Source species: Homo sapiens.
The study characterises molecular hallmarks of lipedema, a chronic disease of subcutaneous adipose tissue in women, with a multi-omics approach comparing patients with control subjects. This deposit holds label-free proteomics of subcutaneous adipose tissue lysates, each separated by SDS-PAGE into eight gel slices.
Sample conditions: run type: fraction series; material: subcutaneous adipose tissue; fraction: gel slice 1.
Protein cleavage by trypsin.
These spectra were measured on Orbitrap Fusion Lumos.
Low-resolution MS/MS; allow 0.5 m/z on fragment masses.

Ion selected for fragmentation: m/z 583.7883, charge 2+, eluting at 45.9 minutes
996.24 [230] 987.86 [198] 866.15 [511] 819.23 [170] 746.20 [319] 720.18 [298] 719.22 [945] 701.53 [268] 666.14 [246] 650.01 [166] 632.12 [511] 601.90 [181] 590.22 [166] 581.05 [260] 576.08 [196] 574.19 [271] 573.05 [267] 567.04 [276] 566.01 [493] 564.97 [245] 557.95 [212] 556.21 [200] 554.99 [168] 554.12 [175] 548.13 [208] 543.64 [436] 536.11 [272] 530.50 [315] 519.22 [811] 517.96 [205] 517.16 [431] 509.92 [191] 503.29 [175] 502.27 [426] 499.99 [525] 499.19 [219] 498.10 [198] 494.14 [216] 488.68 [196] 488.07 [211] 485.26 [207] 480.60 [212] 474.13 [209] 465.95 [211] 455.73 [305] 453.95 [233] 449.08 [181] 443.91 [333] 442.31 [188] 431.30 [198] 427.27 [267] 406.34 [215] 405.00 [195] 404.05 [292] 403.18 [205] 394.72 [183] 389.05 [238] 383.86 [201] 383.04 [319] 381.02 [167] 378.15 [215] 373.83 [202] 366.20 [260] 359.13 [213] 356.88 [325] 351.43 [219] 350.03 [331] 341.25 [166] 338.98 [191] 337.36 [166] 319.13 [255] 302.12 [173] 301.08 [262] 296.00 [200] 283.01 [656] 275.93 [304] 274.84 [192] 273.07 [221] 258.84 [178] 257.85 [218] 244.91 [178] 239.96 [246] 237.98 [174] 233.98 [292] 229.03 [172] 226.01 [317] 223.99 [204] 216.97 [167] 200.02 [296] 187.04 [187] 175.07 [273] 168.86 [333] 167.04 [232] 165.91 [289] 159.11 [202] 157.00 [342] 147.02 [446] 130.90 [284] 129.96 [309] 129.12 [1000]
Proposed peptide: EGNFSDLKEK - 99%
Chemical formula: C50H79N13O19
Calculated mass: 1165.5615 Da
Precursor mass error: +0.5 ppm
Backbone bonds with an ion: 9 of 9
Annotation:
| m/z | ion |
|---|---|
| 147.02 | y1+ |
| 168.86 | b2-H2O+ |
| 187.04 | b2+ |
| 273.07 | a3+ |
| 275.93 | y2+ |
| 283.01 | b3-H2O+ |
| 301.08 | b3+ |
| 404.05 | y3+ |
| 499.19 | y4-H2O+ |
| 517.16 | y4+ |
| 519.22 | y9++ |
| 632.12 | y5+ |
| 650.01 | b6+ |
| 719.22 | y6+ |
| 720.18 | y6+ 13C |
| 866.15 | y7+ |